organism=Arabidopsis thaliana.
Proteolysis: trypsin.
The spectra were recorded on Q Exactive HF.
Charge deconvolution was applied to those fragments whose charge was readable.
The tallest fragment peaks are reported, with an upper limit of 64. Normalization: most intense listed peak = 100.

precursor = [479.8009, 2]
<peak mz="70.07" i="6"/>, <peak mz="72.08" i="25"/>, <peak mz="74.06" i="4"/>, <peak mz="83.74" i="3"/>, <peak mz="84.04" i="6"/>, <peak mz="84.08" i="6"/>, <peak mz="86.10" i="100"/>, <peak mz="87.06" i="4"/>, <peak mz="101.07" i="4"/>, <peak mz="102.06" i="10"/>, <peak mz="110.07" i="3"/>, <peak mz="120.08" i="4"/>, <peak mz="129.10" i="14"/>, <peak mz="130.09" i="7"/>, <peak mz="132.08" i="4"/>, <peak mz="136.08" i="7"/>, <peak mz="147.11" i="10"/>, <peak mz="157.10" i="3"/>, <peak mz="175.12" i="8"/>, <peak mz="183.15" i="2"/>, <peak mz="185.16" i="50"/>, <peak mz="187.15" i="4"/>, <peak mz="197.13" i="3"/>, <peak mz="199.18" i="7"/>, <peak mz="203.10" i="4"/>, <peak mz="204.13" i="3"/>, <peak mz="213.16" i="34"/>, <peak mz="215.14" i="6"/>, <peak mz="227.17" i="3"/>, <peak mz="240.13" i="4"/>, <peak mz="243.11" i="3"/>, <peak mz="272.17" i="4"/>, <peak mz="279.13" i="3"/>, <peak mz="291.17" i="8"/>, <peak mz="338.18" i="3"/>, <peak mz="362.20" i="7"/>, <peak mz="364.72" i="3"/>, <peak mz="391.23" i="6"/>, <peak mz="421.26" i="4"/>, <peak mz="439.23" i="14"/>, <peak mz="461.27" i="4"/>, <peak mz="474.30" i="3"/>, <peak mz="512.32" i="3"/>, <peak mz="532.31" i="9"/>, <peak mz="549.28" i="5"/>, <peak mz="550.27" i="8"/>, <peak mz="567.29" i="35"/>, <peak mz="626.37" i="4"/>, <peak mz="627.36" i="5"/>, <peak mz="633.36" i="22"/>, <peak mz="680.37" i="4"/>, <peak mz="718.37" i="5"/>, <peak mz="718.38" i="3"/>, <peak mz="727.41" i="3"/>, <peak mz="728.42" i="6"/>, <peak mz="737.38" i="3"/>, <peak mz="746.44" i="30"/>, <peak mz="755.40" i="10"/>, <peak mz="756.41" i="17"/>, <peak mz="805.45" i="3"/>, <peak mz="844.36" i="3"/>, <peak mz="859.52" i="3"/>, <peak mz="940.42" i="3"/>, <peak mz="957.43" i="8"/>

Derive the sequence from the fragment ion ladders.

Taking the precursor at m/z 479.8009 with its charge of 2+, we get a neutral mass of 957.587 Da.

y series, C-terminal end first, starting from the mass of water plus a proton (19.018):
y1 147.11: +128.09 = K
y2 204.13: +57.02 = G
y3 291.17: +87.04 = S
y4 362.20: +71.03 = A
y5 461.27: +99.07 = V
y6 532.31: +71.04 = A
y7 633.36: +101.05 = T
y8 746.44: +113.08 = L/I
y9 859.52: +113.08 = L/I
Intact peptide (MH+) less the final y ion: 99.07 = V

The matched sequence, VLLTAVASGK, has a theoretical mass of 957.586 Da. Telling L from I takes more than these masses.

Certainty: near certain, 99%
Peak labels: imm(V) at 72.08 | imm(T) at 74.06 | imm(K-NH3) at 84.08 | imm(L/I) at 86.10 | y1-H2O at 129.10 | y1-NH3 at 130.09 | y1 at 147.11 | a2 at 185.16 | internal LT-CO at 187.15 | internal LT-H2O at 197.13 | internal LL-CO at 199.18 | y2 at 204.13 | b2 at 213.16 | internal LT at 215.14 | internal LL at 227.17 | y3 at 291.17 | y4 at 362.20 | y8-H2O(2+) at 364.72 | y9-H2O(2+) at 421.26 | y5 at 461.27 | y6 at 532.31 | y7 at 633.36 | y8-H2O at 728.42 | y8 at 746.44 | y9 at 859.52